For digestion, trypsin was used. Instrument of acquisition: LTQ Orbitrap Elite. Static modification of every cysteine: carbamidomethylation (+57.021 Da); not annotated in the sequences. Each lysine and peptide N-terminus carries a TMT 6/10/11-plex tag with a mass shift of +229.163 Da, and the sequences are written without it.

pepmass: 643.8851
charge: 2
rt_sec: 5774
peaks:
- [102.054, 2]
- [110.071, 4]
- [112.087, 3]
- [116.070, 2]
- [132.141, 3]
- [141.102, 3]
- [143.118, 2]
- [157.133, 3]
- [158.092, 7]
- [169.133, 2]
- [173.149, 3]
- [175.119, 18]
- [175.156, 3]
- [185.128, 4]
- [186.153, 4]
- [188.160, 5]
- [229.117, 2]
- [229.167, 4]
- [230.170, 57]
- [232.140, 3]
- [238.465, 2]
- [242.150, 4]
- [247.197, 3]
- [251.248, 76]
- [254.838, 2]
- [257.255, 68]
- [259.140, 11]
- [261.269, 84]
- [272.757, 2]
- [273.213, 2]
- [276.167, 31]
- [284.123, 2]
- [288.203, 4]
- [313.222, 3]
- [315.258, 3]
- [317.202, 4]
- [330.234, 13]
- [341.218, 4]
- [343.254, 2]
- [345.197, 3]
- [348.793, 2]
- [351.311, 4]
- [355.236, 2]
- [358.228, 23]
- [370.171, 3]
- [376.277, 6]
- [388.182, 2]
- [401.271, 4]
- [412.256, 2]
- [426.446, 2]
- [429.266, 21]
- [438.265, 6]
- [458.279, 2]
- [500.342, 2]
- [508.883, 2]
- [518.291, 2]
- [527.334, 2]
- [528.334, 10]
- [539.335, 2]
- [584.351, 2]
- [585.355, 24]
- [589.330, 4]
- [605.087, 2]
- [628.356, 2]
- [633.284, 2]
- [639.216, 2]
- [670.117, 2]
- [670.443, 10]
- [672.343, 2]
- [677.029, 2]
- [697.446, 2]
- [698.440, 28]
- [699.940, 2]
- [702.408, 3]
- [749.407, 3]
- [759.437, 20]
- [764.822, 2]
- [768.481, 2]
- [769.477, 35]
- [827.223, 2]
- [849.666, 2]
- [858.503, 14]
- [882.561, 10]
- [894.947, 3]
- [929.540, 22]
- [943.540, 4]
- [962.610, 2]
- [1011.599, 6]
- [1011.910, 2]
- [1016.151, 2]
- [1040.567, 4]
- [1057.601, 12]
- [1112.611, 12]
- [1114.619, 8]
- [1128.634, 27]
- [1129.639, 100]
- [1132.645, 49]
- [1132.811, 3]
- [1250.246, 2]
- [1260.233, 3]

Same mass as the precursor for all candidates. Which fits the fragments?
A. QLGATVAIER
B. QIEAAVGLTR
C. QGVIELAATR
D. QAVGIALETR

Chosen: D (QAVGIALETR). Matching the b and y ions to the spectrum gives 5 for A, 5 for B, 5 for C and 16 for D.

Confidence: near certain, 99%
Peaks accounted for: 230.170 -> intact tag | 769.477 -> b6 | 276.167 -> y2 | 698.440 -> b5 | 585.355 -> b4 | 358.228 -> b1 | 929.540 -> y9 | 429.266 -> b2 | 759.437 -> y7 | 175.119 -> y1 | 858.503 -> y8 | 330.234 -> a1 | 259.140 -> y2-NH3 | 882.561 -> b7 | 528.334 -> b3 | 670.443 -> a5 | 158.092 -> y1-NH3 | 1011.599 -> b8 | 401.271 -> a2 | 589.330 -> y5 | 242.150 -> int GIA | 341.218 -> int AVGI | 702.408 -> y6 | 112.087 -> immonium R-NH3 | 102.054 -> immonium E | 518.291 -> y4 | 500.342 -> a3 | 388.182 -> y3-NH3 | 355.236 -> int GIAL